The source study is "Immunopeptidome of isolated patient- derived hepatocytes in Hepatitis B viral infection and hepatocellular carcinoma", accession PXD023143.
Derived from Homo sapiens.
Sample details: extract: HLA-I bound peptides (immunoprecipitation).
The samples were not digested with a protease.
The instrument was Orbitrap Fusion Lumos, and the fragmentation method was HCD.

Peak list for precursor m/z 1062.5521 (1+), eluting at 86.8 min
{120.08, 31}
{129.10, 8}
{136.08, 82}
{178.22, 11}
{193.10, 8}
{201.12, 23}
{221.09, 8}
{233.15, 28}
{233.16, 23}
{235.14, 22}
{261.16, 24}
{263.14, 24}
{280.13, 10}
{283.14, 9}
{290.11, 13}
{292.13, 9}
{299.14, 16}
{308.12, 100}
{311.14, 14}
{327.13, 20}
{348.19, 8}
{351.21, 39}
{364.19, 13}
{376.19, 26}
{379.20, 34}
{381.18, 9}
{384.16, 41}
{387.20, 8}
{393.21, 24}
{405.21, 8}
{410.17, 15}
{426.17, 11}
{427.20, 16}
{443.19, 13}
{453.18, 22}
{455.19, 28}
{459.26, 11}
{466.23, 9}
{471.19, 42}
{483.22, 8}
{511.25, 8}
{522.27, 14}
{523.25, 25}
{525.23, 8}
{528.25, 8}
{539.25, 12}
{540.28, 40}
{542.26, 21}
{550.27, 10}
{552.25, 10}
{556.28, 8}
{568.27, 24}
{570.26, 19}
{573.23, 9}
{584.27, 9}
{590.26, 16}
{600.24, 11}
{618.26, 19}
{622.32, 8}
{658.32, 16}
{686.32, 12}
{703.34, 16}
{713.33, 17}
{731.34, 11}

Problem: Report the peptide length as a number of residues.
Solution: Residue count: 9.

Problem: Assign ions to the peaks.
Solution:
Imm-F 120.08
Imm-Y 136.08
y2 233.15
a2 233.16
b2 261.16
internal-SGY-H2O 290.11
internal-SGY 308.12
b3 348.19
internal-YVT 364.19
internal-GYY 384.16
b4-H2O 387.20
b4 405.21
internal-SGYY 471.19
internal-GYYV 483.22
a5 540.28
b5-H2O 550.27
b5 568.27
a6 703.34
b6-H2O 713.33
b6 731.34

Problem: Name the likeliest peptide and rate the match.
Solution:
1. FLSGYYVTL - 99%

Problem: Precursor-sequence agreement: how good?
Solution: Theoretical m/z 1062.5506; mass error +1.4 ppm.

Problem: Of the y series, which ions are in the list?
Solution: y2.

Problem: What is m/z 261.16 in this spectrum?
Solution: That peak, m/z 261.16, is b2: the first 2 residues (FL), charge 1+.